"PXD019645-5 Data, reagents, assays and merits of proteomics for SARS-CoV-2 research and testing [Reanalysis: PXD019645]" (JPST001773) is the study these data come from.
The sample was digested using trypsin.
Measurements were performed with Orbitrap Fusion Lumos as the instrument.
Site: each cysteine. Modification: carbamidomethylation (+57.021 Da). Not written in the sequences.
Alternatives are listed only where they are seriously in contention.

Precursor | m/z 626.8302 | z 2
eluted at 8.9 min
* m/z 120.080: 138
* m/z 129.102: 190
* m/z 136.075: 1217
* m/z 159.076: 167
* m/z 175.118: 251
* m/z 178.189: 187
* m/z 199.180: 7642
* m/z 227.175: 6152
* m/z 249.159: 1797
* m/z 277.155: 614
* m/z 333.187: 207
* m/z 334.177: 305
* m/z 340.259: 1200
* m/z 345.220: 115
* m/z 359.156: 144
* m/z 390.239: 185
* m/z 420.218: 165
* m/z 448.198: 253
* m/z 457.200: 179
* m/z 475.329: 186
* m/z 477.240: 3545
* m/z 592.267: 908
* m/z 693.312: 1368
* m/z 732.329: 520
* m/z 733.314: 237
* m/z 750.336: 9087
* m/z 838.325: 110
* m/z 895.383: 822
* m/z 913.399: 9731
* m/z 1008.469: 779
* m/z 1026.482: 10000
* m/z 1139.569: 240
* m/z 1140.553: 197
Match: LILYGTDGSGTR
Probability: 50%
Not ruled out: ILLYGTDGSGTR, 50%
Assigned peaks (first sequence):
136.08  immonium Y
159.08  int(GT)
175.12  y1
199.18  a2
227.18  b2
249.16  int(LY-CO)
277.16  int(LY)
333.19  y3
334.18  int(LYG)
340.26  b3
390.24  int(ILY)
420.22  y4
448.20  y9-H2O^2
457.20  y9^2
477.24  y5
592.27  y6
693.31  y7
732.33  y8-H2O
733.31  y8-NH3
750.34  y8
895.38  y9-H2O
913.40  y9
1008.47  y10-H2O
1026.48  y10
1139.57  y11